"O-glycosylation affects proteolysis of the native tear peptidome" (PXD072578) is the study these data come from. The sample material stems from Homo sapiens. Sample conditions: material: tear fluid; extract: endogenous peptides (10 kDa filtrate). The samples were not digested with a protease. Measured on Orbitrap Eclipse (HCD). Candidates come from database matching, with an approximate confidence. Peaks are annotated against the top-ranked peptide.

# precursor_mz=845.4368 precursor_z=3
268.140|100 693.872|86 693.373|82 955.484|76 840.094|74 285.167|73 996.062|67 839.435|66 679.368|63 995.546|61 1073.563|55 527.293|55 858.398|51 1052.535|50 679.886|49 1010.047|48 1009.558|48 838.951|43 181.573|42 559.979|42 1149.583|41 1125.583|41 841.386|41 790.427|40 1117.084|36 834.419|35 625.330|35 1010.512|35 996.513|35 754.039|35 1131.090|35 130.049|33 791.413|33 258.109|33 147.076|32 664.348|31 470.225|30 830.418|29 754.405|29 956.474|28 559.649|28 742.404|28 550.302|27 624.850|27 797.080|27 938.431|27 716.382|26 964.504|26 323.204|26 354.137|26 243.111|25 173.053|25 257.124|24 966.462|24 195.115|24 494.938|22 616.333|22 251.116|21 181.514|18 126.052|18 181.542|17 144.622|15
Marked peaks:
y1 +Q: 147.076
y7: 858.398
y9 +PP: 1052.535
y10 +P: 1149.583
y20²⁺: 1125.583
b2 +QR: 285.167
b11²⁺: 624.850
b12²⁺ +H: 693.373
b14²⁺ +PP: 790.427
b15²⁺ +P: 838.951
b18²⁺ +PPF: 1009.558
b19²⁺ +Q: 1073.563
y1-NH3: 130.049
y2-H2O: 257.124
y2-NH3: 258.109
y7-NH3: 841.386
y8-NH3: 938.431
y20-NH3²⁺: 1117.084
b2-NH3: 268.140
b11-NH3²⁺: 616.333
parent-H2O³⁺: 839.435
internal PPPPFQ: 664.348
b12²⁺ M+1: 693.872
Suggested sequence: QRPPKPGGHHRHPPPPPFQNQQ
How sure: 90%
Modifications: none
Elemental formula: C113H168N40O28
Calculated mass: 2533.2952 Da
Precursor mass error: -2.6 ppm
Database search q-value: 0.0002
Source protein: Proline-rich protein 4 (PRR4, Q16378)
Residues: 71-92
Species: Homo sapiens